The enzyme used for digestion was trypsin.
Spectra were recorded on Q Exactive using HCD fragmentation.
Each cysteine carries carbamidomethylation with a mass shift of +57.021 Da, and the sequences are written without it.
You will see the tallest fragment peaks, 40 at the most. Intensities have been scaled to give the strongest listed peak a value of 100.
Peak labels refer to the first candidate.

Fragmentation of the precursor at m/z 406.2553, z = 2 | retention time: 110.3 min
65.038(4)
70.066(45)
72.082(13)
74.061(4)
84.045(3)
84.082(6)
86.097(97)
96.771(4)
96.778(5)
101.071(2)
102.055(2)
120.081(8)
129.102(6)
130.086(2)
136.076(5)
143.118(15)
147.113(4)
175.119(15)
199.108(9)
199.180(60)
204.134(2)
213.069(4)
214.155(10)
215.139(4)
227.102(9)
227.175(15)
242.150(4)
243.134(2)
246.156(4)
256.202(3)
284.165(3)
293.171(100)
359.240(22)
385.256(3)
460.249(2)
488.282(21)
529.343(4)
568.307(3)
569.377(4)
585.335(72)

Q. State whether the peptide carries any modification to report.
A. No, there is none to report.

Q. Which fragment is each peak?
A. 175.119 y1 +R, 246.156 y2 +A, 359.240 y3 +L, 488.282 y4 +E, 585.335 y5 +P, 293.171 y5^2, 227.175 b2 +LL, 568.307 y5-NH3, 284.165 y5-H2O^2, 199.180 a2, 199.108 internal-PE-CO, 215.139 internal-EL-CO, 227.102 internal-PE, 243.134 internal-EL, 70.066 imm. P, 84.045 imm. E-H2O, 86.097 imm. L/I, 102.055 imm. E

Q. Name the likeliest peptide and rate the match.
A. {"LLPELAR": "high"}